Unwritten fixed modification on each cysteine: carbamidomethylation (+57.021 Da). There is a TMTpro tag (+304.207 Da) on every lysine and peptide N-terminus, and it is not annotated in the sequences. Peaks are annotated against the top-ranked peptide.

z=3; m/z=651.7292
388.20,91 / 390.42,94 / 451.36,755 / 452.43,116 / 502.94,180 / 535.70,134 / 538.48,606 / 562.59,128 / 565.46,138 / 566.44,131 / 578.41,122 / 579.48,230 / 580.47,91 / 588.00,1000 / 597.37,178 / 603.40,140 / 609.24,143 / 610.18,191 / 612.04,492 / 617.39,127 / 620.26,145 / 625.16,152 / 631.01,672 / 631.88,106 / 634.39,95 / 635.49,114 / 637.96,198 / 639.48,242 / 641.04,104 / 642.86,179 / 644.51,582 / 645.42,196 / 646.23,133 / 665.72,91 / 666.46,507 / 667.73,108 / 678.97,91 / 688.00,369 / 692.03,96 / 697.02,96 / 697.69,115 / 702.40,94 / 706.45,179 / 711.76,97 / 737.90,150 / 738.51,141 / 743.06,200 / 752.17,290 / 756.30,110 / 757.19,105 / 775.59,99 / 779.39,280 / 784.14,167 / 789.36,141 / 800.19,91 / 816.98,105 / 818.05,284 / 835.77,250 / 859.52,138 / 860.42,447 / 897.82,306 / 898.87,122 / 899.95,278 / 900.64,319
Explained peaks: 451.36 is y1+ +K, 579.48 is y2+ +Q, 666.46 is y3+ +S, 779.39 is y4+ +L, 697.69 is y10++, 502.94 is b6++, 538.48 is b7++ +A, 588.00 is b8++ +V, 644.51 is b9++ +L, 688.00 is b10++ +S, 752.17 is b11++ +Q, 452.43 is y1+ iso1, 580.47 is y2+ iso1
Ranking:
1. RVSEVEAVLSQK 0.99
PTMs: only the fixed ones
Matched intensity: 37%
Cleavages seen: 7 of 11
From protein: Citron Rho-interacting kinase (CIT, O14578)
Protein positions: 478-489
Organism: Homo sapiens
Residues the ladder does not order: R1-V2, S3-E6

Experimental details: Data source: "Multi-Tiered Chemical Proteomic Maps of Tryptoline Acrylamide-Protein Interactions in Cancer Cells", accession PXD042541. Species of origin: Homo sapiens. Peptides were produced with trypsin as the protease. For these spectra the fragmentation method was CID. Fragment masses are of low resolution, good to about 0.5 m/z.